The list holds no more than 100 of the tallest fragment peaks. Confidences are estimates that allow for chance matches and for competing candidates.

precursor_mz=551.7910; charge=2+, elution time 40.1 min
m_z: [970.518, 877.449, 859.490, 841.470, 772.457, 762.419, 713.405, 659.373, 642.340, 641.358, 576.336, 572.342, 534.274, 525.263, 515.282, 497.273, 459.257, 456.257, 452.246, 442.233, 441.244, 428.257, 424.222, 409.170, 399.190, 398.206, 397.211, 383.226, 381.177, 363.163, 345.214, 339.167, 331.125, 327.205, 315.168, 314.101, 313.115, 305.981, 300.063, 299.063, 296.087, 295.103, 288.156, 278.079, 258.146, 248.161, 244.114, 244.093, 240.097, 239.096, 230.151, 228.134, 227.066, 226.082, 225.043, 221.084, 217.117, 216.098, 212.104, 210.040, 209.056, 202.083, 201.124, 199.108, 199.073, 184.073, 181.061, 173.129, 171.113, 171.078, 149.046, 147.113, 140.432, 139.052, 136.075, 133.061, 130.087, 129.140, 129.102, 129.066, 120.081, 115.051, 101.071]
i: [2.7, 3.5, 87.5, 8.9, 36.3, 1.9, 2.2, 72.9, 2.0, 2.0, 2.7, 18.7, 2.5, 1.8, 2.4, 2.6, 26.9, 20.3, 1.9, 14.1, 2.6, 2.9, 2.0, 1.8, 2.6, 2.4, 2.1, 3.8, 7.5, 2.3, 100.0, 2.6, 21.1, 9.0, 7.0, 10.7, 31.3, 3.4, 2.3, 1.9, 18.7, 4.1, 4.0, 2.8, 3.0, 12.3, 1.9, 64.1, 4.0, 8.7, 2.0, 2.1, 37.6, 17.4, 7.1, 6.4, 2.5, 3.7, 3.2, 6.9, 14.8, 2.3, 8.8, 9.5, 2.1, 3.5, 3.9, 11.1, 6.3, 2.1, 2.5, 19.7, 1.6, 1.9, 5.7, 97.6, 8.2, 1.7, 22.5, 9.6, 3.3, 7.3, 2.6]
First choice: DQSLSLNPTK - secure, 99%
Theoretical neutral mass: 1101.5666 Da
Precursor mass error: +0.8 ppm
Bonds covered: 8 of 9
Protein: YaaT-like protein involved in sporulation or related to DNA replication (CD630_35480, Q181E9)
Residues: 184-193
Organism: Clostridioides difficile
Observed mass: 1101.567 Da
Fragment ions: 101.071 is imm(Q); 129.102 is y1-H2O; 130.087 is y1-NH3; 147.113 is y1; 171.113 is PT-CO internal; 173.129 is SL-CO internal; 199.108 is PT internal; 201.124 is SL internal; 212.104 is NP internal; 216.098 is a2; 226.082 is b2-H2O; 227.066 is b2-NH3; 228.134 is LN internal; 230.151 is y2-H2O; 244.093 is b2; 248.161 is y2; 288.156 is SLS internal; 313.115 is b3-H2O; 314.101 is b3-NH3; 315.168 is SLN internal; 327.205 is y3-H2O; 331.125 is b3; 345.214 is y3; 441.244 is y4-H2O; 442.233 is y4-NH3; 459.257 is y4; 572.342 is y5; 641.358 is y6-H2O; 659.373 is y6; 772.457 is y7; 859.490 is y8; 970.518 is y9-NH3

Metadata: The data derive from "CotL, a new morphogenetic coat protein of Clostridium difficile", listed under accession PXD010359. The material is from Clostridioides difficile 630. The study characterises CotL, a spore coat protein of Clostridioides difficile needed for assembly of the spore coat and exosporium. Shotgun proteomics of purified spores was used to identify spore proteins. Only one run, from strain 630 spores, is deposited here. The sample was digested using trypsin. Instrument used: Q Exactive HF. Fragmentation used: HCD.